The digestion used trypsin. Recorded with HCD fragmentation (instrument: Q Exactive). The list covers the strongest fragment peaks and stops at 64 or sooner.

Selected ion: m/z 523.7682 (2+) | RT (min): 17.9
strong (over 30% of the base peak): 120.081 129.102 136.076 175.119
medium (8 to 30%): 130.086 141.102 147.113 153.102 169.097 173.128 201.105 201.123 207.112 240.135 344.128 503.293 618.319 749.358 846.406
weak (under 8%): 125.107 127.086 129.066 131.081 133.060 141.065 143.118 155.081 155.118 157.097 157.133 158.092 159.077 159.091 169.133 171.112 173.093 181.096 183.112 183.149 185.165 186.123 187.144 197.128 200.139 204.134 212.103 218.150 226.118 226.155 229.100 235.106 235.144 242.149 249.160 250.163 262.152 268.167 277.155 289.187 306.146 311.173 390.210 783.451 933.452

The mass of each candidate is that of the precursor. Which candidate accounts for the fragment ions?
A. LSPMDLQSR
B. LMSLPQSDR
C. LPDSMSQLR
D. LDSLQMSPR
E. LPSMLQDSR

The answer is A. How many b and y ions does each candidate match? 9 for A, 2 for B, 3 for C, 2 for D and 5 for E.

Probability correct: 0.99
Fragment assignments: y(1)-17 = 158.092, a(2) = 173.128, y(1) = 175.119, b(2)-18 = 183.112, b(2) = 201.123, y(2) = 262.152, internal PMD = 344.128, y(3) = 390.210, y(4) = 503.293, y(5) = 618.319, y(6) = 749.358, y(7) = 846.406, y(8) = 933.452